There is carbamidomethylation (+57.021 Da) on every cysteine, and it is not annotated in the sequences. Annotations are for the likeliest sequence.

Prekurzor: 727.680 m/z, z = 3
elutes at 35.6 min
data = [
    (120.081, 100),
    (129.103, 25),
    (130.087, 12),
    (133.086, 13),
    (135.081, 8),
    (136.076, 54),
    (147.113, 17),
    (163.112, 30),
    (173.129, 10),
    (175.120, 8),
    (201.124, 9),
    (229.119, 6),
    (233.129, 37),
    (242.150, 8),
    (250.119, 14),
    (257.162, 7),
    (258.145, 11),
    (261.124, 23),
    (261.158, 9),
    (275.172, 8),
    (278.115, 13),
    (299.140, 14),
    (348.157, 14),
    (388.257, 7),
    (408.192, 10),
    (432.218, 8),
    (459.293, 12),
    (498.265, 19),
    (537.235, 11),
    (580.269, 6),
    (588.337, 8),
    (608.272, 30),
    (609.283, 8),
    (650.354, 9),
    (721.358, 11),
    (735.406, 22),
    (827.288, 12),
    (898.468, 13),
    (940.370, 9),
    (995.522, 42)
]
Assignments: y1 +K = 147.113 | y2 +Q = 275.172 | y3 +I = 388.257 | y4 +A = 459.293 | y5 +E = 588.337 | y6 +F = 735.406 | y7 +Y = 898.468 | y8 +P = 995.522 | y8^2+ = 498.265 | b7 = 827.288 | b8 +L = 940.370 | y1-H2O = 129.103 | y1-NH3 = 130.087 | y2-H2O = 257.162 | y2-NH3 = 258.145 | int(DL-CO) = 201.124 | int(DL) = 229.119 | int(PY-CO) = 233.129 | int(IQ) = 242.150 | int(NY-CO) = 250.119 | int(PY) = 261.124 | int(LF) = 261.158 | int(NY) = 278.115 | int(FEA) = 348.157 | int(PYF) = 408.192 | int(PYFE) = 537.235 | int(PYFEA) = 608.272 | int(PYFEAI) = 721.358 | Imm-F = 120.081 | Imm-Y = 136.076
Proposed peptide: MSNYDTDLFVPYFEAIQK
Chance of being right: 0.99
Lower-ranked matches: nothing close
Modified residues: none | Calculated mass: 2180.0136 Da | Matched intensity: 83% | Bonds covered: 10 of 17 | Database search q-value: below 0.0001 | Source protein: Alanine--tRNA ligase, cytoplasmic (AARS1, P49588) | Position in protein: 255-272 | Protein's organism: Homo sapiens | Neutral mass: 2180.018 Da | Order not fixed by the main ion series: M1-D7, F9-V10

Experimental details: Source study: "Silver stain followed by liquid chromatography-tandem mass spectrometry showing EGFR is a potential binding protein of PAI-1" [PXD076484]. Taxon: Homo sapiens. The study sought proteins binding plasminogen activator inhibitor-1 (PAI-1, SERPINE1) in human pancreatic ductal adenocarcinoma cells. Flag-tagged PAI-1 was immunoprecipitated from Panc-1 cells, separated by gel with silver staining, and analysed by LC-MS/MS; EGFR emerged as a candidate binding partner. Sample details: strain: Panc-1; material: pancreatic ductal adenocarcinoma cells; treatment: pull-down with bait Flag-PAI-1; extract: anti-Flag immunoprecipitate. enzyme=trypsin. Instrument: Q Exactive Plus; fragmentation: HCD.